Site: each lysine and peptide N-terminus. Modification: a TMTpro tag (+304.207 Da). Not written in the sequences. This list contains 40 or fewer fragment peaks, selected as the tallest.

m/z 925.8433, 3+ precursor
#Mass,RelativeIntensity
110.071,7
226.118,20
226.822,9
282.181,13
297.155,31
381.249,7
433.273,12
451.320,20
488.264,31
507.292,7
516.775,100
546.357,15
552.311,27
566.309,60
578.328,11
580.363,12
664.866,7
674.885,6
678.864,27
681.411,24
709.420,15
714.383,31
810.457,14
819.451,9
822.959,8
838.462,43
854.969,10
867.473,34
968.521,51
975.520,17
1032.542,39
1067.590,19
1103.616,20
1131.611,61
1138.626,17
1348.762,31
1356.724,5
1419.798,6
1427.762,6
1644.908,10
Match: QIYEHGVPQAPLAVTGETEK (0.99)
Modifications: only the fixed ones
Formula: C112[13C]14H201N27[15N]4O38
Error: -0.7 ppm
Cleavages seen: 17 of 19
Order not fixed by the main ion series: P8-Q9, P11-L12
Fragment assignments: 110.071 immonium H | 226.118 int PQ | 282.181 int APL | 297.155 int PQA | 381.249 int PLAV | 433.273 b1 | 451.320 y1 | 488.264 b5++ | 507.292 int PQAPL | 516.775 b6++ | 546.357 b2 | 566.309 b7++ | 578.328 int PQAPLA | 580.363 y2 | 674.885 y10++ | 678.864 b9++ | 681.411 y3 | 709.420 b3 | 714.383 b10++ | 810.457 y4 | 819.451 b12++ | 822.959 y13++ | 838.462 b4 | 854.969 b13++ | 867.473 y5 | 968.521 y6 | 975.520 b5 | 1032.542 b6 | 1067.590 y7 | 1103.616 a7 | 1131.611 b7 | 1138.626 y8 | 1348.762 y10 | 1356.724 b9 | 1419.798 y11 | 1427.762 b10 | 1644.908 y13

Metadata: Protease for the digest: trypsin. The instrument in this experiment was Orbitrap Fusion Lumos.